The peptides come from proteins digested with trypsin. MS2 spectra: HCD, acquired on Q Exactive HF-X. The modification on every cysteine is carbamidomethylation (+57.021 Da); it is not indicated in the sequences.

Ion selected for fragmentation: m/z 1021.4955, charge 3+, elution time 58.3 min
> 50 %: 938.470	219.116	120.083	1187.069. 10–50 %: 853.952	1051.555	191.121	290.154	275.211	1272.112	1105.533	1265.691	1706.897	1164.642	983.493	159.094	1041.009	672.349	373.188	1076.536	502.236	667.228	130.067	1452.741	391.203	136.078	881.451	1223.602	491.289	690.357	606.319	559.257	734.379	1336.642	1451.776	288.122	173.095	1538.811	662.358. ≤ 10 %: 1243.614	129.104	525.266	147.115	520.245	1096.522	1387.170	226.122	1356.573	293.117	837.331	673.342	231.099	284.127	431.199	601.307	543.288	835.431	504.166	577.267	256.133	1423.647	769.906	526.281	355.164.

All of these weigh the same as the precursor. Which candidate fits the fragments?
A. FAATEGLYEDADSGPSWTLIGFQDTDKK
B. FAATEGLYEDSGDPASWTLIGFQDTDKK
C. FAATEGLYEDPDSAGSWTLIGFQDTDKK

FAATEGLYEDSGDPASWTLIGFQDTDKK (B). Matched b and y ion counts: 28 for A, 31 for B and 28 for C.

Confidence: 0.99
Peaks accounted for:
mz,ion
938.470,y8
219.116,b2
120.083,Imm-F
1187.069,y21(2+)
853.952,y15(2+)
1051.555,y9
191.121,a2
290.154,b3
275.211,y2
1272.112,y23(2+)
1105.533,y20(2+)
1265.691,y11
1706.897,y15
1164.642,y10
983.493,y18(2+)
159.094,Imm-W
1041.009,y19(2+)
672.349,b7-H2O
373.188,b4-H2O
502.236,b5-H2O
391.203,b4
136.078,Imm-Y
881.451,y7
491.289,y4
690.357,b7
606.319,y5
559.257,b6-H2O
734.379,y6
1336.642,y24(2+)
1451.776,y12
288.122,int TEG
173.095,int AT
1538.811,y13
662.358,a7
1243.614,y22(2+)
129.104,y1-H2O
147.115,y1
520.245,b5
1096.522,y20-H2O(2+)
1387.170,y25(2+)
1356.573,b13
293.117,int YE
231.099,int TE
284.127,int DPA
577.267,b6
256.133,int PAS
769.906,y13(2+)
526.281,y9(2+)